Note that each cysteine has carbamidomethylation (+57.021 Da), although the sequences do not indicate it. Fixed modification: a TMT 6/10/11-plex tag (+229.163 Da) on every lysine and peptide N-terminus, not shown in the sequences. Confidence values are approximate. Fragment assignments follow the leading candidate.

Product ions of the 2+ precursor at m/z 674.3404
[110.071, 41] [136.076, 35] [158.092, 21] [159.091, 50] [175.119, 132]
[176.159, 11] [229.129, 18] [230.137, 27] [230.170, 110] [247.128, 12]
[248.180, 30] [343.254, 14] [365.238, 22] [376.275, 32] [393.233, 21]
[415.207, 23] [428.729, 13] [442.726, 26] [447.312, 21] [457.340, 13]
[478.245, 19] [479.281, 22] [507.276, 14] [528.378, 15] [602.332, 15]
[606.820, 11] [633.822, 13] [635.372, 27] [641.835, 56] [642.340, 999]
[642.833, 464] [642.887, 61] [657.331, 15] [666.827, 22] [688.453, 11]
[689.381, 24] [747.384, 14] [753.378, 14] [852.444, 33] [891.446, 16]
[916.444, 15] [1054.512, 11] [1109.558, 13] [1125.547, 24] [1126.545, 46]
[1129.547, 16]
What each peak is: 136.076 -> Imm-Y; 158.092 -> y1-NH3; 159.091 -> Imm-W; 175.119 -> y1; 229.129 -> y2-NH3; 230.170 -> cleaved tag; 365.238 -> a1; 393.233 -> b1; 415.207 -> y3-NH3; 479.281 -> a2; 507.276 -> b2; 642.340 -> p-CH4SO²⁺; 689.381 -> b4-CH4SO; 753.378 -> b4; 852.444 -> b5-CH4SO; 891.446 -> y7-CH4SO; 916.444 -> b5; 1109.558 -> b7-CH4SO
Matches:
* YNM[Oxidation]VYWAR	0.90
Mods: oxidation on M3
Elemental formula: C60[13C]4H91N14[15N]O15S
Precursor mass error: +1.3 ppm
Bonds covered: 5 of 7
Protein's organism: Oceanidesulfovibrio marinus
Neutral mass: 1346.666 Da
Order not fixed by the main ion series: M3-V4, W6-A7

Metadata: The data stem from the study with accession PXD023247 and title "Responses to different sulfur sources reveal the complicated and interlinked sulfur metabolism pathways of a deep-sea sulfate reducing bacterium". Taxon: Oceanidesulfovibrio marinus. Conditions of this sample: run type: fraction series; strain: CS1; material: cells. Cleavage enzyme: trypsin. Tandem mass spectra were obtained on Q Exactive Plus by means of HCD fragmentation.